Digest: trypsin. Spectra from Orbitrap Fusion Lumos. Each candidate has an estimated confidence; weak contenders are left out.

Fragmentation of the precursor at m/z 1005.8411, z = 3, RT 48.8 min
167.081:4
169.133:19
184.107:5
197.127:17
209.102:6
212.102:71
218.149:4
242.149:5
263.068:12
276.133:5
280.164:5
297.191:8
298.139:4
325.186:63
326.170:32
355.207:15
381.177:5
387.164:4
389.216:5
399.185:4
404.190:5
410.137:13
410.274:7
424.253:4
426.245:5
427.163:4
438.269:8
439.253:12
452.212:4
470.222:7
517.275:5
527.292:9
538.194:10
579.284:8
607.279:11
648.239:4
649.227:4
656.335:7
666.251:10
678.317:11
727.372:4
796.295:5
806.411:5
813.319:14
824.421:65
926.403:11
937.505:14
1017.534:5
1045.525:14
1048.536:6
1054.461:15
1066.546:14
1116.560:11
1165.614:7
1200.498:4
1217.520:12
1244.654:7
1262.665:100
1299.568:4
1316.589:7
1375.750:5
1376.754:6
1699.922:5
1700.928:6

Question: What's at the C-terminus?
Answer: K, lysine.

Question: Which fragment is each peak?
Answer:
mz,ion
218.15,y2
355.21,y3
426.25,y4
527.29,y5
656.34,y6
727.37,y7
824.42,y8
937.51,y9
1066.55,y10
1165.61,y11
1262.67,y12
1375.75,y13
1699.92,y16
263.07,b2
410.14,b3
538.19,b4
666.25,b5
813.32,b6
926.40,b7
1054.46,b8
1217.52,b9
1316.59,b10
806.41,y8-18
1048.54,y10-18
1244.65,y12-18
648.24,b5-18
649.23,b5-17
796.30,b6-17
1200.50,b9-17
1299.57,b10-17
169.13,int VP-28
184.11,int PN-28
197.13,int VP
209.10,int AH
212.10,int PN
242.15,int LQ
276.13,int FQ
298.14,int PAE
325.19,int PNL
326.17,int PVE
389.22,int QFL
399.19,int PAET
404.19,int FQQ
424.25,int VPNL
438.27,int PNLI
439.25,int IPVE
470.22,int PAETA
517.28,int QQFL
607.28,int PAETAH
1376.75,y13+i
1700.93,y16+i

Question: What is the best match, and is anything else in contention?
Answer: {"M[Oxidation]DFQQFLQYVPNLIPVELPAETAHAK": "99%"}

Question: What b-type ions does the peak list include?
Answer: b2, b3, b4, b5, b6, b7, b8, b9 and b10.

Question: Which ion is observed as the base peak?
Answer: The peak at m/z 1262.665 is assigned to y12, which represents the last 12 residues (PVELPAETAHAK), charge 1+.

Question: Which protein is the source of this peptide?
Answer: NUDIX hydrolase (Fjoh_2393, A5FH97), residues 1 to 26.

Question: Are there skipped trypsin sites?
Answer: Missed sites: 0.